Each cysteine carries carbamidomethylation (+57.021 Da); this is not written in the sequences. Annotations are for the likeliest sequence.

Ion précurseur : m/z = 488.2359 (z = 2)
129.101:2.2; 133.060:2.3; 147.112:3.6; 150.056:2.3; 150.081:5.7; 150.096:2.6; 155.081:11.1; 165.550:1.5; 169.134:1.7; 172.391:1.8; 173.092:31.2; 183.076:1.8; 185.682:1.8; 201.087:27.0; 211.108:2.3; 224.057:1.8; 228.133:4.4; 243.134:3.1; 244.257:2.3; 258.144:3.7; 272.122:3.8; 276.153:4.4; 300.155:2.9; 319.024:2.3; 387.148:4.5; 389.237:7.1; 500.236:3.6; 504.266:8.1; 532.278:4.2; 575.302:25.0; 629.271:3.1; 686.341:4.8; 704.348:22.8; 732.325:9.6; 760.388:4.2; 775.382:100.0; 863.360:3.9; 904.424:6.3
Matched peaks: 147.112 (y_1 +K) | 276.153 (y_2 +E) | 389.237 (y_3 +L) | 504.266 (y_4 +D) | 575.302 (y_5 +A) | 704.348 (y_6 +E) | 775.382 (y_7 +A) | 904.424 (y_8 +E) | 201.087 (b_2 +AE) | 272.122 (b_3 +A) | 129.101 (y_1-H2O) | 258.144 (y_2-H2O) | 686.341 (y_6-H2O) | 183.076 (b_2-H2O) | 173.092 (a_2) | 243.134 (int LE) | 300.155 (int ADL) | 387.148 (int AEAD)
Likeliest peptide: AEAEADLEK, firm, 99%
Modifications: none | Elemental formula: C40H66N10O18 | Calculated mass: 974.4557 Da | Mass error: +1.6 ppm | Bond coverage: 8 of 8 | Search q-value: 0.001 | Protein match: Peptide chain release factor 2 (prfB, A0A2I1HZ15) | Protein's organism: Schaalia odontolytica

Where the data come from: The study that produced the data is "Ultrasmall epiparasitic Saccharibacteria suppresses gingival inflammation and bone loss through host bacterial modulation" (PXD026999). Sample from Schaalia odontolytica. Recorded for this sample: material: cell wall; medium: brain heart infusion (BHI) broth; time: 24 h growth; extract: mutanolysin-released cell wall proteins. Protease for the digest: trypsin. Mass spectrometer used: Orbitrap Fusion.